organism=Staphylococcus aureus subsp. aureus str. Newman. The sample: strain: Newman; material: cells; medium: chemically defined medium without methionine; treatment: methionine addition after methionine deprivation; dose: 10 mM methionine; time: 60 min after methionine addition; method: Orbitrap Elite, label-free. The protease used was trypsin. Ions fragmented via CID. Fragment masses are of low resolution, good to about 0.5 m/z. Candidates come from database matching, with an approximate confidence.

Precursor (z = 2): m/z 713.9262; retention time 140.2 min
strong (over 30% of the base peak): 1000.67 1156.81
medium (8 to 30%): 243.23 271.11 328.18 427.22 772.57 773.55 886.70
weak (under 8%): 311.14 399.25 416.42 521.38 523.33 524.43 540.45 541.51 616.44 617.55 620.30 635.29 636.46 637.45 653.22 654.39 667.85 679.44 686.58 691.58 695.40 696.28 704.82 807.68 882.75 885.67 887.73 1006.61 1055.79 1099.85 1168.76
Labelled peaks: 243.23 [a2 or y2-H2O]; 271.11 [b2]; 311.14 [b3-NH3]; 328.18 [b3]; 399.25 [a4]; 427.22 [b4]; 521.38 [y4]; 620.30 [y5]; 807.68 [b8]; 885.67 [y8-H2O]; 886.70 [y8-NH3]; 887.73 [y8-NH3 13C]; 1000.67 [y9]; 1099.85 [y10]; 1156.81 [y11]
Match: [Carbamidomethyl]-NVGVPALVVFLNK (confidence 0.70) or something unlisted (confidence 0.30)
Precursor neutral mass: 1425.838 Da